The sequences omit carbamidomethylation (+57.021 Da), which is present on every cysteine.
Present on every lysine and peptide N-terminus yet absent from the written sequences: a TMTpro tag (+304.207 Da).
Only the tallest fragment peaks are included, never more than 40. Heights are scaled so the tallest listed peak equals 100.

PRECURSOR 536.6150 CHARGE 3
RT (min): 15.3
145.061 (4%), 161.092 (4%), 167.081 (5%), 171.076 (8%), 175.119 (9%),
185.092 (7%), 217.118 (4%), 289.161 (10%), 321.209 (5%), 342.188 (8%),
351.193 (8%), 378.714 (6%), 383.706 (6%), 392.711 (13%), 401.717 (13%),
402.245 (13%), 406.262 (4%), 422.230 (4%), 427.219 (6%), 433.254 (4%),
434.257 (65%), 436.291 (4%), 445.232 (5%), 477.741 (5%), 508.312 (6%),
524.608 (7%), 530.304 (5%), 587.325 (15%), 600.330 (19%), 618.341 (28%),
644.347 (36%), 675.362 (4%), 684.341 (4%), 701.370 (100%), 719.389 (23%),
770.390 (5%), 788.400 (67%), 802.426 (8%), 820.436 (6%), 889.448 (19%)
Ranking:
* EPSTTSGGGQLNR (very strong, 99%)
PTMs: only the fixed ones | Chemical formula: C59[13C]7H111N19[15N]2O25 | Theoretical neutral mass: 1606.8236 Da | Precursor error: -0.2 ppm | Share of listed intensity explained: 80% | Bond coverage: 11 of 12 | Protein: RAB11-binding protein RELCH (Relch, Q148V7) | Residues: 165-177
Peak assignments:
y7 701.37
y8 788.40
b1 434.26
y6 644.35
b3 618.34
b4 719.39
b3-H2O 600.33
y9 889.45
y5 587.33
y3 402.25
y2 289.16
y1 175.12
b5-H2O 802.43
int PS 185.09
b5 820.44
y4 530.30
y8-H2O 770.39
int PS-H2O 167.08
y9²⁺ 445.23
y7-NH3 684.34
int SG 145.06
a1 406.26

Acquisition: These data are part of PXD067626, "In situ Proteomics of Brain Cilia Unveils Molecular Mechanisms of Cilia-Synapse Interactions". Organism: Mus musculus. Experimental condition: extract: streptavidin-enriched biotinylated proteins; fraction: fraction 2. The protease used was trypsin. Fragmentation | HCD.